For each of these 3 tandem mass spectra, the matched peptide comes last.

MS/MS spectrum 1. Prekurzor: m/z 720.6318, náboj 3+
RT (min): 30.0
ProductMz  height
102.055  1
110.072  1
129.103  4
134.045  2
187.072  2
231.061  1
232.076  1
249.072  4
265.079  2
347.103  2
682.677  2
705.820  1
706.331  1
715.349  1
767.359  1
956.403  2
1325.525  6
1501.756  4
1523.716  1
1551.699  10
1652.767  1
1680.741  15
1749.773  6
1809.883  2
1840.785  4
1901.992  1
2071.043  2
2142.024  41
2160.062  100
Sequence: TKVHTEC[+57.0215]C[+57.0215]HGDLLEC[+57.0215]ADD
Confidence in the match: good, 90%
Modified residues: carbamidomethylation on C7, carbamidomethylation on C8 and carbamidomethylation on C15; Precursor error: +0.8 ppm; Matched intensity: 23%; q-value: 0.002
Identified fragments: 102.055 (E immonium), 110.072 (H immonium), 134.045 (y1), 231.061 (y2-H2O), 249.072 (y2), 347.103 (internal-C[+57.0215]AD), 767.359 (b13-H2O++), 956.403 (b16++), 1325.525 (b11), 1551.699 (b13), 1680.741 (b14), 1840.785 (b15)

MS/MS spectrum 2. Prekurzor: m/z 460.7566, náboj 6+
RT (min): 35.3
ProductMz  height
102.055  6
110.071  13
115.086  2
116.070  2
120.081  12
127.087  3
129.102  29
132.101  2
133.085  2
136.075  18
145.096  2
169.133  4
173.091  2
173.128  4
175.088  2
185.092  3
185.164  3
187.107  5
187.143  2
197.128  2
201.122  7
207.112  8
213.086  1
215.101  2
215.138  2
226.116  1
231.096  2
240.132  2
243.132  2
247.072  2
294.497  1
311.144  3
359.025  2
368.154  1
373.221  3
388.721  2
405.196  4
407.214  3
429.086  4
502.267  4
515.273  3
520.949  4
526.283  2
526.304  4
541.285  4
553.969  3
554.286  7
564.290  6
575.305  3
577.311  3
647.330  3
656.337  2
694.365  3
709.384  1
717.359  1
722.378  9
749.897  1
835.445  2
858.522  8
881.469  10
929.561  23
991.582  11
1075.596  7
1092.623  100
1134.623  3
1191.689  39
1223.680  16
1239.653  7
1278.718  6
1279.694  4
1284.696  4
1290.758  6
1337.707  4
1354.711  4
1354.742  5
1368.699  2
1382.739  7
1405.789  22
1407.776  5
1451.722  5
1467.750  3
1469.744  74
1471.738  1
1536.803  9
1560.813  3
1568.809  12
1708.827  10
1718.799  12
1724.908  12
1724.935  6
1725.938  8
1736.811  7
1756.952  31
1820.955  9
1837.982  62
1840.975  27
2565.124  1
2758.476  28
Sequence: TEHAKRKTVTAMDVVYALKRQGRT
Confidence in the match: good, 90%
Modified residues: none; Precursor error: -2.4 ppm; Matched intensity: 47%; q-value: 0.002
Identified fragments: 102.055 (y1-H2O), 110.071 (H immonium), 136.075 (Y immonium), 145.096 (internal-TA-CO), 173.091 (internal-TA), 173.128 (internal-TV-CO), 187.107 (internal-DV-CO), 201.122 (internal-TV), 213.086 (b2-H2O), 215.101 (internal-DV), 231.096 (b2), 247.072 (internal-MD), 368.154 (b3), 373.221 (y6++), 526.304 (b9++), 858.522 (y7), 929.561 (y8), 1075.596 (y9-NH3), 1092.623 (y9), 1134.623 (b10-H2O), 1191.689 (y10), 1223.680 (b11), 1290.758 (y11), 1337.707 (b12-NH3), 1354.711 (b12), 1405.789 (y12), 1451.722 (b13-H2O), 1469.744 (b13), 1536.803 (y13), 1568.809 (b14)

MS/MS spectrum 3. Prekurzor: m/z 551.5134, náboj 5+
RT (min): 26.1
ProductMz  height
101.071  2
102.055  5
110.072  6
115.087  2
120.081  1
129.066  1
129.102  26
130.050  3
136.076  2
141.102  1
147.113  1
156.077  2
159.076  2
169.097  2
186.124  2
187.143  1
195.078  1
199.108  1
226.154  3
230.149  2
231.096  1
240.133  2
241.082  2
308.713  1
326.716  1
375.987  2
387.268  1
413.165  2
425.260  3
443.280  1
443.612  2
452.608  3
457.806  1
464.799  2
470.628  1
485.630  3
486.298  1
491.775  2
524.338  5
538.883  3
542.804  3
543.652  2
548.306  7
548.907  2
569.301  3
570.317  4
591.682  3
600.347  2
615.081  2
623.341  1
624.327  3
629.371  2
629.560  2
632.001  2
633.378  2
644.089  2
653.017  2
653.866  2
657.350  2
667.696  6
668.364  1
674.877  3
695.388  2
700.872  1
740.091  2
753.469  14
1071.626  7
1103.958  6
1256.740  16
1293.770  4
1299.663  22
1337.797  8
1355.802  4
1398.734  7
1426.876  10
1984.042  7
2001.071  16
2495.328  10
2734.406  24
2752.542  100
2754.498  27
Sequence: KTTTRRIVDGKVVSETNDTKVLRH
Confidence in the match: good, 90%
Modified residues: none; Precursor error: -0.1 ppm; Matched intensity: 30%; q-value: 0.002
Identified fragments: 102.055 (E immonium), 110.072 (H immonium), 156.077 (y1), 230.149 (b2), 326.716 (y5++), 425.260 (y3), 452.608 (b12+++), 485.630 (b13+++), 491.775 (y8++), 667.696 (b18+++), 753.469 (y6), 1071.626 (b9), 1256.740 (b11), 1299.663 (y11), 1337.797 (b12-H2O), 1355.802 (b12), 1398.734 (y12), 1984.042 (b18-NH3), 2001.071 (b18)

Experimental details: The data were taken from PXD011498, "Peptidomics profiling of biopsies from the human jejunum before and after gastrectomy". Derived from Homo sapiens. Recorded for this sample: material: jejunum biopsy tissue; extract: peptides, guanidine HCl homogenate, acetonitrile precipitation, HLB solid phase extraction, reduced and alkylated. The analysis was done without digesting the sample with a protease. The instrument used was Q Exactive.